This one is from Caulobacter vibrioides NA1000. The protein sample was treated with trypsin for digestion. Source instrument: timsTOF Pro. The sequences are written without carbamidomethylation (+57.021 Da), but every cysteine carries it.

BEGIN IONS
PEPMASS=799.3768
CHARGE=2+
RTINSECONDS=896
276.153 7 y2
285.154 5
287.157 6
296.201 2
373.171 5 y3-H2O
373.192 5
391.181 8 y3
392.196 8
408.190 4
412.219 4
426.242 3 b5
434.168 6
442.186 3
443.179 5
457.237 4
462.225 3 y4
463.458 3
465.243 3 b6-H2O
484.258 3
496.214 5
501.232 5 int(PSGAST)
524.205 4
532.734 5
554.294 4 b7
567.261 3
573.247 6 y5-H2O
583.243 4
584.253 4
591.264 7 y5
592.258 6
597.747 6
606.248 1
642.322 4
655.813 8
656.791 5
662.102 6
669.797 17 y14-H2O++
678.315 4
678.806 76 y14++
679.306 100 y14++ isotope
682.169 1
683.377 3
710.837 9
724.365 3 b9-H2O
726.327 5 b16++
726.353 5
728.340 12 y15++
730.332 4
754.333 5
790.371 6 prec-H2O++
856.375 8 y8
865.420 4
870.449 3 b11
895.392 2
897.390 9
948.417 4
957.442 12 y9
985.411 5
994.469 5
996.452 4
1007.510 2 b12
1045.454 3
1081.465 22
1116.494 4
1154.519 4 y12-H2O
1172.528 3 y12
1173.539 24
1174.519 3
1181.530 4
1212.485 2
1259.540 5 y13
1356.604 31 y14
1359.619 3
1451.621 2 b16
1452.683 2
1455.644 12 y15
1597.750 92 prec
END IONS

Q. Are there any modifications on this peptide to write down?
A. Yes, report deamidation on N15.

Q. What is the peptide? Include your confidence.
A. AAVPSGASTGAHEAN[Deamidated]EK
Confidence: fairly high, 95%

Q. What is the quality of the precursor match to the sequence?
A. theoretical_mz=799.3763; error=+0.7 ppm.

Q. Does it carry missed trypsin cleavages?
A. None.

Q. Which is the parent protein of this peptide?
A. Enolase (eno, B8GW68), residues 35 to 51.

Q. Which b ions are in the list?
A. b5, b7, b11, b12 and b16.